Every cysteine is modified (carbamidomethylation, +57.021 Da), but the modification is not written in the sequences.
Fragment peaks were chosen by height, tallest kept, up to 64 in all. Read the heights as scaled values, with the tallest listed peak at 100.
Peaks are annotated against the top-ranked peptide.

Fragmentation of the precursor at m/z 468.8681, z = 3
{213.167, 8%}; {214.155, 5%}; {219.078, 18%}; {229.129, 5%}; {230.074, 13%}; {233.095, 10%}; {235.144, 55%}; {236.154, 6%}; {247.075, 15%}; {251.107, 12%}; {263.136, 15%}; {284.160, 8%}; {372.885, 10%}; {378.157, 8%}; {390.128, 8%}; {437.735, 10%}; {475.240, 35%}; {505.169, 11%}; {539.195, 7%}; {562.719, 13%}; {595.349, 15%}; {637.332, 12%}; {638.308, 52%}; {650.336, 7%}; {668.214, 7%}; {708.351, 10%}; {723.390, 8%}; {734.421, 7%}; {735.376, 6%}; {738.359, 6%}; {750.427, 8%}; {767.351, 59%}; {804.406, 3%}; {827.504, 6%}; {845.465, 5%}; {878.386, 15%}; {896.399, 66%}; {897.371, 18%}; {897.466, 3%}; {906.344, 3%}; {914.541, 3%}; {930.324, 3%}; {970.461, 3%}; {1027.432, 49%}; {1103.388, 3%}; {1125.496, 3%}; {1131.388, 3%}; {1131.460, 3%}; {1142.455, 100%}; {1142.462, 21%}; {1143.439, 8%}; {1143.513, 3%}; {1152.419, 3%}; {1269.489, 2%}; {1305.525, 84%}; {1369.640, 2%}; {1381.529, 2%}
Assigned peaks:
| m/z | ion |
|---|---|
| 219.078 | int DM-CO |
| 235.144 | a2 |
| 247.075 | int DM |
| 263.136 | b2 |
| 475.240 | y3 |
| 562.719 | y8-H2O++ |
| 638.308 | y4 |
| 767.351 | y5 |
| 878.386 | y6-H2O |
| 896.399 | y6 |
| 1027.432 | y7 |
| 1142.455 | y8 |
| 1305.525 | y9 |
Peptide call: VYDMEEYYHR (confidence 99%)
PTMs: none; Molecular formula: C63H85N15O20S; Matched intensity: 65%; Source protein: Pro-cathepsin H (ctsh, A0A060YPS5); Protein's organism: Oncorhynchus mykiss; Measured neutral mass: 1403.582 Da; Order taken from the database: Y8-R10

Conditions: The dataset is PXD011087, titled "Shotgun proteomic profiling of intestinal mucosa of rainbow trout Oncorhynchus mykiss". Sample from Oncorhynchus mykiss. Recorded for this sample: material: posterior intestinal mucosa; treatment: Yersinia ruckeri biotype 2 (A7959-11) bath exposure; time: 3 days post exposure; extract: FASP tryptic digest. Protease for the digest: trypsin. Run on TripleTOF 5600.